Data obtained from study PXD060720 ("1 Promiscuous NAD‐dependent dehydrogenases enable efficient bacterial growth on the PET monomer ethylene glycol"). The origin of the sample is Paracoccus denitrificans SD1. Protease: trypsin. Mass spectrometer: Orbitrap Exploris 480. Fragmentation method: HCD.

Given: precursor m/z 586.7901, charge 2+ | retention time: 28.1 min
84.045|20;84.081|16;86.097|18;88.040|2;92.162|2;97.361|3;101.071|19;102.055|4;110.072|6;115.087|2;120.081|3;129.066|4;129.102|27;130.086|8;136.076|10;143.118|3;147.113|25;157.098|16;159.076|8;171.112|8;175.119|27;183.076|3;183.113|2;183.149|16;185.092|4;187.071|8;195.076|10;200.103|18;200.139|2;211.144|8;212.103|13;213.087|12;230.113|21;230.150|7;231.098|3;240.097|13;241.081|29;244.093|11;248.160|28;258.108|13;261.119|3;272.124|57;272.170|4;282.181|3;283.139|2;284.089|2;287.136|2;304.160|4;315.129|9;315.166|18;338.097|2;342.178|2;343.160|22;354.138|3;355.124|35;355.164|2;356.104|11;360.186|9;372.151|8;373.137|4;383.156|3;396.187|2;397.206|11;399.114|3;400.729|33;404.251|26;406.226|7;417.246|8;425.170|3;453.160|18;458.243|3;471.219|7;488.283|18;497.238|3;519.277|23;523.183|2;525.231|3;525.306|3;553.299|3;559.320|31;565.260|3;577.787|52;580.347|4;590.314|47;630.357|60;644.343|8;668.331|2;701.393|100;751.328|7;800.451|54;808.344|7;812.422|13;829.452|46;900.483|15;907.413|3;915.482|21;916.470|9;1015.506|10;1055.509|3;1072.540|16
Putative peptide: QEDPLAN[+0.9840]GVTK (firm, 99%)
PTMs: deamidation on N7
Formula: C49H81N13O20
Theoretical neutral mass: 1171.5721 Da
Bond coverage: 7 of 10
Protein match: Polymer-forming cytoskeletal protein (Pden_4474, A1BAJ4)
Protein positions: 141-151
Species: Paracoccus denitrificans
Residues the ladder does not order: Q1-E2, P4-L5, G8-V9
Explained peaks: 84.045 -> E-H2O immonium | 84.081 -> K-NH3 immonium | 86.097 -> L/I immonium | 88.040 -> D immonium | 101.071 -> a1 | 102.055 -> E immonium | 129.102 -> y1-H2O | 130.086 -> y1-NH3 | 147.113 -> y1 | 230.113 -> a2 | 230.150 -> y2-H2O | 240.097 -> b2-H2O | 241.081 -> b2-NH3 | 244.093 -> internal-AN[+0.9840]G | 248.160 -> y2 | 258.108 -> b2 | 272.124 -> internal-N[+0.9840]GV | 282.181 -> internal-PLA | 343.160 -> internal-AN[+0.9840]GV | 355.124 -> b3-H2O | 373.137 -> b3 | 397.206 -> internal-DPLA | 400.729 -> y8(2+) | 404.251 -> y4 | 453.160 -> b4-NH3 | 458.243 -> y9(2+) | 519.277 -> y5 | 553.299 -> internal-PLAN[+0.9840]GV | 565.260 -> b5-H2O | 577.787 -> precursor-H2O(2+) | 590.314 -> y6 | 751.328 -> b7-H2O | 800.451 -> y8 | 808.344 -> b8-H2O | 907.413 -> b9-H2O | 915.482 -> y9